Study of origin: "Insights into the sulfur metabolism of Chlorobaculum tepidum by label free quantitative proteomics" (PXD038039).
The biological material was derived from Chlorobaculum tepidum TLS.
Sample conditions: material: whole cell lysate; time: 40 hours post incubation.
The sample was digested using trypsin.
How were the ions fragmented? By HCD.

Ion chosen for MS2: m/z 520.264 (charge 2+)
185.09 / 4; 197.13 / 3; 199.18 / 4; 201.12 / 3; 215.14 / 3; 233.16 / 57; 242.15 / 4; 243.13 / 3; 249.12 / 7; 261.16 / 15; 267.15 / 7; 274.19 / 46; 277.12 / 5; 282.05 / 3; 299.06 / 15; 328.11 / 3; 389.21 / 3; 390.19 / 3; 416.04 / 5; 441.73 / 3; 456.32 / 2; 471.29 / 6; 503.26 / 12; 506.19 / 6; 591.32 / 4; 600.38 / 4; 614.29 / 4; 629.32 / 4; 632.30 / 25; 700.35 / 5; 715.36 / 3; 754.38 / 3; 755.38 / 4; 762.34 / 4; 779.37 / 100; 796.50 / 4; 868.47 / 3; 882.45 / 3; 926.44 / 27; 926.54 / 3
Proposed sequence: LFFENDVR
Chance of being right: 99%
Runners-up: none
Modifications: none; Formula: C48H70N12O14; Calculated monoisotopic mass: 1038.5134 Da; Explained intensity: 75%; Bond coverage: 6 of 7; Source protein: Phenylalanine--tRNA ligase alpha subunit (pheS, Q8KAM6); Observed mass: 1038.513 Da
Fragment matches:
185.09 / 4 ?; 197.13 / 3 ?; 199.18 / 4 ?; 201.12 / 3 ?; 215.14 / 3 ?; 233.16 / 57 a2; 242.15 / 4 ?; 243.13 / 3 ?; 249.12 / 7 FE-CO internal; 261.16 / 15 b2; 267.15 / 7 ?; 274.19 / 46 y2; 277.12 / 5 FE internal; 282.05 / 3 ?; 299.06 / 15 ?; 328.11 / 3 ?; 389.21 / 3 y3; 390.19 / 3 y6^2+; 416.04 / 5 ?; 441.73 / 3 ?; 456.32 / 2 ?; 471.29 / 6 ?; 503.26 / 12 y4; 506.19 / 6 FEND internal; 591.32 / 4 ?; 600.38 / 4 ?; 614.29 / 4 y5-H2O; 629.32 / 4 ?; 632.30 / 25 y5; 700.35 / 5 ?; 715.36 / 3 ?; 754.38 / 3 ?; 755.38 / 4 ?; 762.34 / 4 y6-NH3; 779.37 / 100 y6; 796.50 / 4 ?; 868.47 / 3 ?; 882.45 / 3 ?; 926.44 / 27 y7; 926.54 / 3 ?